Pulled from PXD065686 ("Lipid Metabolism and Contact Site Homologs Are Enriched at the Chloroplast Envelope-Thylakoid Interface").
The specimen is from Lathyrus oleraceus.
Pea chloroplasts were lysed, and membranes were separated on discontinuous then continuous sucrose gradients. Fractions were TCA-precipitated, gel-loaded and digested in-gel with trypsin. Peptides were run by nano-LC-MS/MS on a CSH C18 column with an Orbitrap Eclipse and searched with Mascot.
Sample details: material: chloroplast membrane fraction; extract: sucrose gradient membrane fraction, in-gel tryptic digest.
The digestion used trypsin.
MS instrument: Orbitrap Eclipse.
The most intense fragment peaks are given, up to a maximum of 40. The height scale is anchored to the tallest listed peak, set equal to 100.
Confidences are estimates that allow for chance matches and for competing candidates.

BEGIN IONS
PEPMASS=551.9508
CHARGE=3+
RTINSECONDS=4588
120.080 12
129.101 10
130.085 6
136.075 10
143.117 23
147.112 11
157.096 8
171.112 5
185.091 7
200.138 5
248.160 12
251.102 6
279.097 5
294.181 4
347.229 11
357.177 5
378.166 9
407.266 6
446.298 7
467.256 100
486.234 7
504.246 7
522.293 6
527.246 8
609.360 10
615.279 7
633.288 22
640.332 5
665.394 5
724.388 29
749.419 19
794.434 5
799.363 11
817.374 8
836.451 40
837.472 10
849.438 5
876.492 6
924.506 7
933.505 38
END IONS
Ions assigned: 147.112 (y1); 248.160 (y2); 347.229 (y3); 446.298 (y4); 609.360 (y5); 724.388 (y6); 837.472 (y7); 924.506 (y8); 357.177 (b4); 504.246 (b5); 633.288 (b6); 817.374 (b8); 129.101 (y1-H2O); 130.085 (y1-NH3); 640.332 (y11-H2O 2+); 486.234 (b5-H2O); 615.279 (b6-H2O); 799.363 (b8-H2O); 171.112 (a2); 378.166 (int DYV); 120.080 (imm. F); 136.075 (imm. Y)
Sequence: TPASFEPSIDYVVTK
Assignment confidence: 99%
Modifications: none
Calculated mass: 1652.8298 Da
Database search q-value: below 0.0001
From protein: Carbamoyl phosphate synthase arginine-specific large chain, chloroplastic (KIW84_057661, A0A9D5AP59)
Protein's organism: Pisum sativum
Residues the ladder does not order: T1-S4
Likely co-fragmented peptide: GIPSNIDLFK, 2+, precursor 552.31. Ions: 294.181 (y2); 407.266 (y3); 522.293 (y4); 749.419 (y6); 836.451 (y7); 933.505 (y8)